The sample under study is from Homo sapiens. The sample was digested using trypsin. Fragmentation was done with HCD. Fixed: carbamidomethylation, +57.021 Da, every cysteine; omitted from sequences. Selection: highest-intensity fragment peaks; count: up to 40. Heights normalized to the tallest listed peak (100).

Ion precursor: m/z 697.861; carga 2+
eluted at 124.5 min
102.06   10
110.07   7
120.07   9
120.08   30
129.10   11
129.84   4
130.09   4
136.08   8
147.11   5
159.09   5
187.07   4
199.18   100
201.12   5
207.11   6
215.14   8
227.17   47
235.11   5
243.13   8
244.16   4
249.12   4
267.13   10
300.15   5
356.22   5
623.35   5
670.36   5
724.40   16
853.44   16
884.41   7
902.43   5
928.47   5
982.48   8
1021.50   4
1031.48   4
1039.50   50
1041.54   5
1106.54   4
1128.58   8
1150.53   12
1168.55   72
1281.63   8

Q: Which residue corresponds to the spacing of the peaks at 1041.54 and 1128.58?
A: The two peaks differ by 87.04; this matches serine (S), residue mass 87.03.

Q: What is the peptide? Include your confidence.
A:
1) LLEGEETRLSFT (99%)

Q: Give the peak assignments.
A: 199.18 [a2], 1168.55 [y10], 1039.50 [y9], 227.17 [b2], 120.08 [imm F], 724.40 [y6], 853.44 [y7], 1150.53 [y10-H2O], 267.13 [y2], 102.06 [y1-H2O], 120.07 [y1], 243.13 [internal-LE], 1128.58 [b10], 1281.63 [y11], 982.48 [y8], 215.14 [internal-LE-CO], 207.11 [internal-SF-CO], 928.47 [b8], 300.15 [internal-LEG], 623.35 [y5], 201.12 [internal-LS], 1041.54 [b9], 235.11 [internal-SF], 356.22 [b3], 187.07 [internal-EG], 249.12 [y2-H2O], 1021.50 [y9-H2O]